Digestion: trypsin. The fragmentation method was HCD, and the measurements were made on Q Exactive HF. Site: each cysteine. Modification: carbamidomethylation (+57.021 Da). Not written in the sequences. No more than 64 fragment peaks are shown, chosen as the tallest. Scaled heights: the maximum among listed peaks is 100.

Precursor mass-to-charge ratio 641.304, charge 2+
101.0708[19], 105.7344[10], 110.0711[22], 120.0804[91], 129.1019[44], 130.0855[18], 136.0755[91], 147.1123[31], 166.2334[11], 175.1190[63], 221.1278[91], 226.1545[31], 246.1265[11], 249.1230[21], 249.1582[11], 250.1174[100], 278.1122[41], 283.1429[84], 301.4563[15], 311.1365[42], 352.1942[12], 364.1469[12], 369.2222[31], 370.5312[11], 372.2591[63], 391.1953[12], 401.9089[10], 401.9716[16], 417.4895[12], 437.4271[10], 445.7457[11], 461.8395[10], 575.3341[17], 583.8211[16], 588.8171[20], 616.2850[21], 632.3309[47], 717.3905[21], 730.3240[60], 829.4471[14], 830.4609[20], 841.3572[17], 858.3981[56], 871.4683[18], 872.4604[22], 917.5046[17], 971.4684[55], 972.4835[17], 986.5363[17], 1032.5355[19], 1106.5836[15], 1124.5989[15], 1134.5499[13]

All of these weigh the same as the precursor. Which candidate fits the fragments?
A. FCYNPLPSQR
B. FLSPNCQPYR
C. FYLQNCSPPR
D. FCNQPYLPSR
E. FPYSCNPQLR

FYLQNCSPPR, candidate C. Matches (b and y ions) = 2 for A, 2 for B, 8 for C, 2 for D and 2 for E.

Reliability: 0.99
Fragment ions: 101.0708: imm(Q), 120.0804: imm(F), 136.0755: imm(Y), 175.1190: y1, 283.1429: a2, 311.1365: b2, 352.1942: y3-NH3, 369.2222: y3, 616.2850: y5, 730.3240: y6, 841.3572: y7-NH3, 858.3981: y7, 971.4684: y8, 1134.5499: y9
Likely also present: TFDSIVMDPKK/2 at m/z 640.83, with 147.1123: y1, 249.1230: b2, 364.1469: b3, 372.2591: y3, 717.3905: y6, 917.5046: y8, 1032.5355: y9